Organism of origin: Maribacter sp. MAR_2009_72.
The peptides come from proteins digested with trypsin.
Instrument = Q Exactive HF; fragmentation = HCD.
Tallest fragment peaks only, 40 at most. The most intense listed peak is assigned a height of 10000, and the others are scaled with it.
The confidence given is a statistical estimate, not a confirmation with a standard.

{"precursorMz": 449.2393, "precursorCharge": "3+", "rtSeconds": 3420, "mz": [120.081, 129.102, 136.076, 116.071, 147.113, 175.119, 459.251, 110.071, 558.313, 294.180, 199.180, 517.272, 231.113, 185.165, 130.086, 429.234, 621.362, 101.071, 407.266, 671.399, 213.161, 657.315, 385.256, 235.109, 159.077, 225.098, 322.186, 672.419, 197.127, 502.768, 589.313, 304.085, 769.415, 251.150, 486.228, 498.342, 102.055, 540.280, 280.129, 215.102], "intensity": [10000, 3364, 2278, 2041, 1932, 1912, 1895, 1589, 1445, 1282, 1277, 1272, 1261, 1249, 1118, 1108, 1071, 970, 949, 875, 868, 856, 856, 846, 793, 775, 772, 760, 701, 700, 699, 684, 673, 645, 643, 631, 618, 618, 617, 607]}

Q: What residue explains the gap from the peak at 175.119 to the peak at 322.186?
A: The match is phenylalanine (F): gap 147.067, residue mass 147.068.

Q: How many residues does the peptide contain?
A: 11 residues long.

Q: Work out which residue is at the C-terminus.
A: The residue is arginine (R).

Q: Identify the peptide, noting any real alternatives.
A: QNVFGELVHFR [confident, 99%]

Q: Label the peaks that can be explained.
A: 120.08 = Imm-F, 175.12 = y(1), 110.07 = Imm-H, 558.31 = y(4), 185.17 = internal-LV-CO, 429.23 = y(7)^2, 101.07 = a(1), 671.40 = y(5), 213.16 = internal-LV, 225.10 = b(2)-H2O, 322.19 = y(2), 502.77 = y(8)^2, 102.06 = Imm-E

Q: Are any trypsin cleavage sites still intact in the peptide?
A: No missed cleavages.